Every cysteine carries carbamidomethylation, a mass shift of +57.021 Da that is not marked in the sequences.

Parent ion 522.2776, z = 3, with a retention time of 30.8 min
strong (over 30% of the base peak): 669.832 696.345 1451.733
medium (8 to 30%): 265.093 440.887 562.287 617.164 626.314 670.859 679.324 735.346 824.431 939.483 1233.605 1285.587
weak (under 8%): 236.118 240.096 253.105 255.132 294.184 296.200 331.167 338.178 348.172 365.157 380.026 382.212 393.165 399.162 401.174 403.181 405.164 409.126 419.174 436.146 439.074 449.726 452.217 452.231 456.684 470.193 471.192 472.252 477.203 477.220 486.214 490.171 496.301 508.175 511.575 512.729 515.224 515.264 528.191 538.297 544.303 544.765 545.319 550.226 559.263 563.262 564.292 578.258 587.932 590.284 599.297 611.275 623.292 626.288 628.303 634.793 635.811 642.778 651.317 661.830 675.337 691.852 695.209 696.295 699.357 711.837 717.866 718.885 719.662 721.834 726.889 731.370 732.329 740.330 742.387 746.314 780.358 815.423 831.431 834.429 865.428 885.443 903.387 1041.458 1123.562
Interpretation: ILSQNANKPFNYR
Est. probability: 99%
Other possibilities: n/a
Mods: none; Chemical formula: C70H109N21O20; Calculated monoisotopic mass: 1563.8158 Da; Error: -3.1 ppm; Backbone bonds with an ion: 9 of 12; Organism: Flavobacterium johnsoniae; Precursor neutral mass: 1563.811 Da
Assignments: 338.178 = y2 +YR, 452.231 = y3 +N, 599.297 = y4 +F, 696.345 = y5 +P, 824.431 = y6 +K, 1123.562 = y9 +NAN, 562.287 = y9^2+, 626.314 = y10^2+ +Q, 669.832 = y11^2+ +S, 1451.733 = y12 +L, 679.324 = y5-NH3, 717.866 = y12-NH3^2+, 296.200 = b3-H2O, 538.297 = b5-H2O

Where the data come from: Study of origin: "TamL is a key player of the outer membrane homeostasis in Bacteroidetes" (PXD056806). Sample from Flavobacterium johnsoniae. Experimental condition: medium: CYE medium. Proteins were subjected to digestion with trypsin. Mass spectrometer: timsTOF Pro.